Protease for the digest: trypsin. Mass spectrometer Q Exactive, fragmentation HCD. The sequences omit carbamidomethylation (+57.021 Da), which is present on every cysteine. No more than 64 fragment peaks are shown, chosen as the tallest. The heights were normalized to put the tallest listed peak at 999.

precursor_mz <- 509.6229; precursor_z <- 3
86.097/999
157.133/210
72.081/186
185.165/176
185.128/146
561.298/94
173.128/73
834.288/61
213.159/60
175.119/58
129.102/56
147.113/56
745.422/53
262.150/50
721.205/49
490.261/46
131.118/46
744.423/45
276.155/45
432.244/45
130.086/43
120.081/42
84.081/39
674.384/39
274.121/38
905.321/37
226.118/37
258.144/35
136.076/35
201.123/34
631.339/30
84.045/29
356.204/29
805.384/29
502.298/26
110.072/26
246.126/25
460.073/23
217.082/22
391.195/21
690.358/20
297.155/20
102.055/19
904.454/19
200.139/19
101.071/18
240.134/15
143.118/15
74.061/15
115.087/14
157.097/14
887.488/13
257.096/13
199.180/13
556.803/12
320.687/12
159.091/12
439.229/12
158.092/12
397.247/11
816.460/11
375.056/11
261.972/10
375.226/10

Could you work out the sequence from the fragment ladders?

In neutral form, the 3+ precursor at m/z 509.6229 has a mass of 1525.847 Da.

y-ion ladder, read starting at the C-terminus, from H2O plus a proton (19.018):
y1 175.119: +156.101 = R
y2 262.150: +87.031 = S
y3 391.195: +129.045 = E
y4 490.261: +99.066 = V
y5 561.298: +71.037 = A
y6 674.384: +113.086 = L/I
y7 745.422: +71.038 = A
y8 816.460: +71.038 = A
y9 887.488: +71.028 = A
Interval from the last y ion to the full peptide (MH+): 639.37 = residues not identified by this step

Combined: <gap 639.37>AAALAVESR. These steps give only the mass of each gap. L = Leu or Ile.

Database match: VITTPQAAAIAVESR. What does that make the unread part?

Gap 639.37 -> VITTPQ (639.359)
Total: 1525.846 Da calculated, 1525.847 Da from the precursor.

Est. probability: 99%
Explained peaks: 175.119 = y1; 262.150 = y2; 391.195 = y3; 490.261 = y4; 561.298 = y5; 674.384 = y6; 745.422 = y7; 816.460 = y8; 887.488 = y9; 556.803 = y11 2+; 213.159 = b2; 158.092 = y1-NH3; 397.247 = b4-H2O; 185.165 = a2; 157.133 = internal AI-CO; 185.128 = internal AI; 217.082 = internal ES; 226.118 = internal PQ; 297.155 = internal PQA; 439.229 = internal PQAAA; 72.081 = immonium V; 74.061 = immonium T; 84.045 = immonium E-H2O; 86.097 = immonium L/I; 101.071 = immonium Q; 102.055 = immonium E
Likely interfering peptide: ICLEVLDR (2+, m/z 509.27): 274.121 = b2; 502.298 = y4; 631.339 = y5; 744.423 = y6; 904.454 = y7